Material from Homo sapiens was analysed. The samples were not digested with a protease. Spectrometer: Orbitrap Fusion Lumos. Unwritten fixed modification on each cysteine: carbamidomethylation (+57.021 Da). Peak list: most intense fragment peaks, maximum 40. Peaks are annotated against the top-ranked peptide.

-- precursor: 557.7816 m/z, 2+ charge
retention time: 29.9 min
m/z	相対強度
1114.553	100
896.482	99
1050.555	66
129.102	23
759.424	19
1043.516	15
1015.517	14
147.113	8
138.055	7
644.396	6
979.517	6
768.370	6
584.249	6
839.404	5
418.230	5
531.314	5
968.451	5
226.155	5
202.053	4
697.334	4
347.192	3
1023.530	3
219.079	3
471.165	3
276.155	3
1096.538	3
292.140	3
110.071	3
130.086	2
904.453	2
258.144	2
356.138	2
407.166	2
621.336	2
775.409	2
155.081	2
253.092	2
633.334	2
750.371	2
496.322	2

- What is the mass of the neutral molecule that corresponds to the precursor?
  1113.549 Da; that is (m/z − 1.00728) times 2.

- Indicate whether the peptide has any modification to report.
  Yes. To report: oxidation on M2.

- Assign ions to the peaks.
  147.113 y1, 276.155 y2, 347.192 y3, 418.230 y4, 531.314 y5, 644.396 y6, 759.424 y7, 896.482 y8, 1043.516 y9, 219.079 b2, 356.138 b3, 471.165 b4, 584.249 b5, 697.334 b6, 768.370 b7, 839.404 b8, 968.451 b9, 129.102 y1-18, 130.086 y1-17, 258.144 y2-18, 979.517 y9-64, 155.081 b2-64, 292.140 b3-64, 407.166 b4-64, 633.334 b6-64, 775.409 b8-64, 904.453 b9-64, 1114.553 precursor, 253.092 int HD, 110.071 Imm-H

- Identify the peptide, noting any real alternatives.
  - AM[Oxidation]HDIIAAEK (99%)

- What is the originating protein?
  DNA-dependent protein kinase catalytic subunit (PRKDC, P78527), residues 1302 to 1311.

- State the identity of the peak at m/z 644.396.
  m/z 644.396 is y6: the last 6 residues (IIAAEK), charge 1+.

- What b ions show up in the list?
  b2, b3, b4, b5, b6, b7, b8 and b9.